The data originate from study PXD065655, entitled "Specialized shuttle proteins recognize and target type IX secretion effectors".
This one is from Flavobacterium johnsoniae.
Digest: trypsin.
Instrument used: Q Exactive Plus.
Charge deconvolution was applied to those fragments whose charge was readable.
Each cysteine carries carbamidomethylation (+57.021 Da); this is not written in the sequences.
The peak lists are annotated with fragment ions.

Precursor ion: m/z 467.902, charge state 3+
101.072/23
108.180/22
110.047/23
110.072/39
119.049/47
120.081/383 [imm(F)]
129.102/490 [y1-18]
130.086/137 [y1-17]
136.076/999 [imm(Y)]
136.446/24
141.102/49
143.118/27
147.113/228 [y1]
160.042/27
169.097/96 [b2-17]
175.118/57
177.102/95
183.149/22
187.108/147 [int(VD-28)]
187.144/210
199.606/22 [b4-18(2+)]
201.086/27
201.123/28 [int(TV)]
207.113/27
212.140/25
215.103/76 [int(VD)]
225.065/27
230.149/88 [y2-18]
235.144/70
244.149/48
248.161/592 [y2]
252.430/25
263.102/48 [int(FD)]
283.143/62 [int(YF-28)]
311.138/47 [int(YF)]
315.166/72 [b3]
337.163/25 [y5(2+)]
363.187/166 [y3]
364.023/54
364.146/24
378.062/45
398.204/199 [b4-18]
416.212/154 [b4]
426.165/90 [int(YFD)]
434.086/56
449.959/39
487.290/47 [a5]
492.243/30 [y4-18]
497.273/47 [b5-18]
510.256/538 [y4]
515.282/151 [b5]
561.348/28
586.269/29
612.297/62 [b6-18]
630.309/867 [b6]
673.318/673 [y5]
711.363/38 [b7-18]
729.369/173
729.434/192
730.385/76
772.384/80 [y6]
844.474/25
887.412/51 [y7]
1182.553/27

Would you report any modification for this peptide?
No, nothing to report.

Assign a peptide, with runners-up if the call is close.
KGETVDVYFDTK
Conf.: 99%
Other possibilities: none in contention